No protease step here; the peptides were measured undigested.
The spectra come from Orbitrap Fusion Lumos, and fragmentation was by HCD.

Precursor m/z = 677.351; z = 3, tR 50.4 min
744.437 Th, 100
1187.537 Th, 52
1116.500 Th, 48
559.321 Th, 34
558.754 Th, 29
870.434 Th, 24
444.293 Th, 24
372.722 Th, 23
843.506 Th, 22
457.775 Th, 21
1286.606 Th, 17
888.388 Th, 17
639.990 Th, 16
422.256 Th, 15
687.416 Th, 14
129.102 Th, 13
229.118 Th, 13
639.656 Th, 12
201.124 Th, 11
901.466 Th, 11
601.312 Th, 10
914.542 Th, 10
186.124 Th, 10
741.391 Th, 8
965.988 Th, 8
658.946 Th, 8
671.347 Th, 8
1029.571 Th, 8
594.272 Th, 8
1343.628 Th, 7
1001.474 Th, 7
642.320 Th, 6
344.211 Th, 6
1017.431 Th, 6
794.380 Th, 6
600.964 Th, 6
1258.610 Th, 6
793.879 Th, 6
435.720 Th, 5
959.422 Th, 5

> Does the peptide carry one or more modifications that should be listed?
No, nothing to report.

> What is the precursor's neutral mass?
Neutral mass: 2029.031 Da; formula: (m/z − 1.00728) × 3.

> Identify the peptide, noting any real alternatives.
* VEGAREVEMDAVGKDGRVI (confident, 99%)

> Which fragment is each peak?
[(744.44, "y7+"), (1187.54, "b11+"), (1116.50, "b10+"), (559.32, "y5+"), (558.75, "b10++"), (870.43, "b8+"), (444.29, "y4+"), (372.72, "y7++"), (843.51, "y8+"), (457.78, "y9++"), (1286.61, "b12+"), (422.26, "y8++"), (687.42, "y6+"), (229.12, "b2+"), (201.12, "a2+"), (901.47, "y17++"), (601.31, "y17+++"), (914.54, "y9+"), (186.12, "int. GK"), (741.39, "b7+"), (965.99, "y18++"), (671.35, "precursor-H2O+++"), (1029.57, "y10+"), (594.27, "b11++"), (1343.63, "b13+"), (1001.47, "b9+"), (642.32, "b6+"), (344.21, "y6++"), (794.38, "b15++ isotope"), (1258.61, "a12+"), (793.88, "b15++"), (435.72, "b8++")]